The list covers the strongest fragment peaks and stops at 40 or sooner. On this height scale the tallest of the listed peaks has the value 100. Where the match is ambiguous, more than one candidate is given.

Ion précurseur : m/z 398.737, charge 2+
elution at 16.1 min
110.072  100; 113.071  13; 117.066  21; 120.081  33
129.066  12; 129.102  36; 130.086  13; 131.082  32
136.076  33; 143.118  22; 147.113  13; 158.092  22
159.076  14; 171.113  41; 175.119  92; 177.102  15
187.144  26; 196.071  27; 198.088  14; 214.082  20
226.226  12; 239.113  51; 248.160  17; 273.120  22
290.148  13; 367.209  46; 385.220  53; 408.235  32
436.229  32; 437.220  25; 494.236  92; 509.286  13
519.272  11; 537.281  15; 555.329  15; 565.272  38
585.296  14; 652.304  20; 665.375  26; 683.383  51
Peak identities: 110.072: imm(H); 129.102: y1-H2O; 130.086: y1-NH3; 143.118: a2; 147.113: y1; 171.113: b2; 248.160: y2; 367.209: y3-H2O; 385.220: y3; 555.329: y5; 665.375: y7-H2O; 683.383: y7
First choice: IGAGIHTK (very high)
Mods: none
Formula: C35H61N11O10
Share of listed intensity explained: 36%
Bond coverage: 6 of 7
Neutral mass: 795.459 Da

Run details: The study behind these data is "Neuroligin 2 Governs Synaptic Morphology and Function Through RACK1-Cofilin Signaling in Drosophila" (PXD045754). The sample was obtained from Drosophila melanogaster. Experimental condition: extract: affinity pull-down. Proteins were subjected to digestion with trypsin. Peptides were fragmented with HCD and the spectra were recorded on Q Exactive.